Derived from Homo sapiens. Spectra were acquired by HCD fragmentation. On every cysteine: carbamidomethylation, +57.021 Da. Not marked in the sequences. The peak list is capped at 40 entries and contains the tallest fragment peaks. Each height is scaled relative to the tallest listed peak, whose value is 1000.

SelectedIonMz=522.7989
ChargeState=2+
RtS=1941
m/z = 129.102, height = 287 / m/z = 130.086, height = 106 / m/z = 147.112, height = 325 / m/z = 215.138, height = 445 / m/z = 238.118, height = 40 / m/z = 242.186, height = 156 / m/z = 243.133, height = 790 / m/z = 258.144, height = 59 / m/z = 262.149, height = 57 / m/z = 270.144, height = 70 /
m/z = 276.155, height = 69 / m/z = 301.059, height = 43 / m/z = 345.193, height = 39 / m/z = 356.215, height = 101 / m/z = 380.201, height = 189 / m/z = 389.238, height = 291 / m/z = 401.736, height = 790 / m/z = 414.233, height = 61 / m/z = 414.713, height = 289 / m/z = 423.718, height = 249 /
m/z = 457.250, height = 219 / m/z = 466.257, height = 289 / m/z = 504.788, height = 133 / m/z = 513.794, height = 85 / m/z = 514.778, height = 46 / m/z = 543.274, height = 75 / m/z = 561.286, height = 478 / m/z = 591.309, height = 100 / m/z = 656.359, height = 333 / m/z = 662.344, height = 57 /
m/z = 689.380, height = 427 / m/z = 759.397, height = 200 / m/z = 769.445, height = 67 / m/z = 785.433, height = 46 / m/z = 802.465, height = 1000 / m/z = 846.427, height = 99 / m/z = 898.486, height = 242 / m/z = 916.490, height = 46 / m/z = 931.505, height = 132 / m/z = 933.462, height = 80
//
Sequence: LELKGDIEK
P(correct): 0.99
Modifications: none
Monoisotopic mass: 1043.5863 Da
Bond coverage: 7 of 8
Precursor neutral mass: 1043.583 Da
Residues the ladder does not order: G5-D6
Matched peaks: {"802.465": "y7", "243.133": "b2", "401.736": "y7++", "561.286": "y5", "215.138": "a2", "689.380": "y6", "656.359": "b6", "147.112": "y1", "389.238": "y3", "466.257": "y8++", "129.102": "y1-H2O", "898.486": "b8", "457.250": "y8-H2O++", "242.186": "int. LK", "931.505": "y8", "130.086": "y1-NH3", "356.215": "b3", "513.794": "prec-H2O++", "543.274": "y5-H2O", "276.155": "y2", "769.445": "b7", "414.233": "int. LKGD", "258.144": "y2-H2O", "785.433": "y7-NH3", "345.193": "y6++"}